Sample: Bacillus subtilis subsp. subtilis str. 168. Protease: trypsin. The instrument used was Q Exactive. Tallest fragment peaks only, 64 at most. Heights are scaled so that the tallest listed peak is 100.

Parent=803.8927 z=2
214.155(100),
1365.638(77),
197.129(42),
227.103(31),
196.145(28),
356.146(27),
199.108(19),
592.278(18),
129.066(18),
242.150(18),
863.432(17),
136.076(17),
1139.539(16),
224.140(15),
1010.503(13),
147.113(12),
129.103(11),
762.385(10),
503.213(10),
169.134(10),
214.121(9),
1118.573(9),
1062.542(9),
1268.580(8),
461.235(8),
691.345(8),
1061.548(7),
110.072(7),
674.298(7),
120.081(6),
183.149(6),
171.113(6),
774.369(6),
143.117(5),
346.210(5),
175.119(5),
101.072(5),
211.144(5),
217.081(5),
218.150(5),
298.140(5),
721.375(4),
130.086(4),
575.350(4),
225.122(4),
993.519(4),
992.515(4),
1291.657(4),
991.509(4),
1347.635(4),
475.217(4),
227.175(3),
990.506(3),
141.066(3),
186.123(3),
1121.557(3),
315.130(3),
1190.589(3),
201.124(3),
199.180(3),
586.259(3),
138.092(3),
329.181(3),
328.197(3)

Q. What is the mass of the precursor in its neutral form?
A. Applying (m/z − 1.00728) × 2 yields 1605.771 Da.

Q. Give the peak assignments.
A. a2 = 214.155, y12 = 1365.638, int PE = 227.103, int PEE = 356.146, int PE-28 = 199.108, y5 = 592.278, b2 = 242.150, y8 = 863.432, y10 = 1139.539, b2-18 = 224.140, y9 = 1010.503, y1 = 147.113, y1-18 = 129.103, y7 = 762.385, int PEEF = 503.213, y11 = 1268.580, y4 = 461.235, y6 = 691.345, immonium F = 120.081, int IP-28 = 183.149, int AV = 171.113, int AV-28 = 143.117, y3 = 346.210, a1 = 101.072, int IP = 211.144, y2 = 218.150, y1-17 = 130.086, b2-17 = 225.122, y12-18 = 1347.635, int DQA = 315.130, y2-17 = 201.124, y3-17 = 329.181, y3-18 = 328.197

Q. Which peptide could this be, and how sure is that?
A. QIPEEFTAVMDQAK, high

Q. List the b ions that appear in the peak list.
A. b2.

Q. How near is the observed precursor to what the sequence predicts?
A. Against the calculated m/z of 803.8927, the error is 0.0 ppm.